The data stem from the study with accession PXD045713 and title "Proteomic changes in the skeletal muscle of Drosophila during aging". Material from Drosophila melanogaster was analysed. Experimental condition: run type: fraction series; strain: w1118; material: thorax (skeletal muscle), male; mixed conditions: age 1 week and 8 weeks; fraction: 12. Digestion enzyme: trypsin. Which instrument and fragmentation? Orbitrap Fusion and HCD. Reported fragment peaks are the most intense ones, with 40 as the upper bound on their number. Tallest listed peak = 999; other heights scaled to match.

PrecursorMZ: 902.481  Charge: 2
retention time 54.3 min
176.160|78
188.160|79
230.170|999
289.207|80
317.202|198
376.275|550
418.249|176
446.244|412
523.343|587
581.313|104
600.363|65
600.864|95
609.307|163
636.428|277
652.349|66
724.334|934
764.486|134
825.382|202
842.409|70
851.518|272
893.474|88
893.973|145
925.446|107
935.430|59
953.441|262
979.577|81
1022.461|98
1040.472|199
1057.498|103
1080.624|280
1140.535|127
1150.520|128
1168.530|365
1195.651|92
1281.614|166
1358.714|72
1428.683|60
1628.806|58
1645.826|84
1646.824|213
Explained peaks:
y1 +K[TMT6plex]	376.275
y2 +F	523.343
y3 +I	636.428
y4 +Q	764.486
y5 +S	851.518
y6 +Q	979.577
y7 +T	1080.624
y8 +D	1195.651
y9 +Y	1358.714
b1 +[TMT6plex]-S	317.202
b2 +E	446.244
b3 +Y	609.307
b4 +D	724.334
b5 +T	825.382
b6 +Q	953.441
b7 +S	1040.472
b8 +Q	1168.530
b9 +I	1281.614
b10 +F	1428.683
b6-H2O	935.430
b7-H2O	1022.461
b8-H2O	1150.520
a1	289.207
a2	418.249
a3	581.313
a6	925.446
a8	1140.535
precursor-H2O^2	893.474
precursor-NH3^2	893.973
whole tag	230.170
Top candidate: [TMT6plex]-SEYDTQSQIFK[TMT6plex]
Probability correct: 99%
Bond coverage: 10 of 10 | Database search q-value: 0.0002 | Neutral mass: 1802.947 Da | Order not fixed by the main ion series: none